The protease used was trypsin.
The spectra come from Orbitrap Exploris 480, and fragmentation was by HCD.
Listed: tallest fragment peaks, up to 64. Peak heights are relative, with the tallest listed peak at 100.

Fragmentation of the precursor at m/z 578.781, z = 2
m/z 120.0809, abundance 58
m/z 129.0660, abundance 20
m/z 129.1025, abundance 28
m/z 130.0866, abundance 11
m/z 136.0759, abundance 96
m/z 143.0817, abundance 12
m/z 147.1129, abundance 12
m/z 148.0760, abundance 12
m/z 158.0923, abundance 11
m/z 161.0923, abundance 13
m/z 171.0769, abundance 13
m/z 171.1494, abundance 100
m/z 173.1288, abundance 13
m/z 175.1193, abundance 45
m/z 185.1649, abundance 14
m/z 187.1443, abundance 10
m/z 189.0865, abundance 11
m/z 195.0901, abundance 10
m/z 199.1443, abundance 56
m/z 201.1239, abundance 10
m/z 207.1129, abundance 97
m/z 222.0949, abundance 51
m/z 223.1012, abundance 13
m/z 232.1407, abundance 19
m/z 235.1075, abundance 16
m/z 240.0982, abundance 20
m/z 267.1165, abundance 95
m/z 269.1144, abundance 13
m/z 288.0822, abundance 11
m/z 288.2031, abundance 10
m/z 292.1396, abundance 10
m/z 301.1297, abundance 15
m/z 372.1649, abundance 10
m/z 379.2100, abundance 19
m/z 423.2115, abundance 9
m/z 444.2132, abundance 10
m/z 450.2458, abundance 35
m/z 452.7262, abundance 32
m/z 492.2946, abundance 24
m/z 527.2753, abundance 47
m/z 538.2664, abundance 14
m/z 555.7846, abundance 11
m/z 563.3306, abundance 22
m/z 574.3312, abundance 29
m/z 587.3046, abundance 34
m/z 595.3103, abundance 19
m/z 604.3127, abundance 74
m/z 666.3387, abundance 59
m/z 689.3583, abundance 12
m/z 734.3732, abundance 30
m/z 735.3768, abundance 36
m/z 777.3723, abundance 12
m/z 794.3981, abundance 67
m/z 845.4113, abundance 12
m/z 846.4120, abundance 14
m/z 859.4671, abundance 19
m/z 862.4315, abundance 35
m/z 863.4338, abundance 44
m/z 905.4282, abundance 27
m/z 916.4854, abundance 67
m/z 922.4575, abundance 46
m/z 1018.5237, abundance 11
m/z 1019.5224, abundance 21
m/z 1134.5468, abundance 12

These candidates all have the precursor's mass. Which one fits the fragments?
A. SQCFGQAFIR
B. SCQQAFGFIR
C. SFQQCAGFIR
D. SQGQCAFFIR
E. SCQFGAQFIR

Final answer: C, SFQQCAGFIR. Count the b and y ions that match: 2 for A, 3 for B, 8 for C, 2 for D and 3 for E.

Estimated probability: 99%
Explained peaks:
ion	m/z
imm(F)	120.0809
y1-NH3	158.0923
y1	175.1193
a2	207.1129
b2	235.1075
y2	288.2031
y4	492.2946
y5	563.3306
y6	666.3387
y7-NH3	777.3723
y7	794.3981
y8-NH3	905.4282
y8	922.4575
Likely co-fragmented peptide: MYSTDDGVQFHAFGR, charge 3, m/z 577.59; its peaks: y2 232.1407, y3 379.2100, y4 450.2458, y5 587.3046, y6 734.3732, y7 862.4315, y9 1018.5237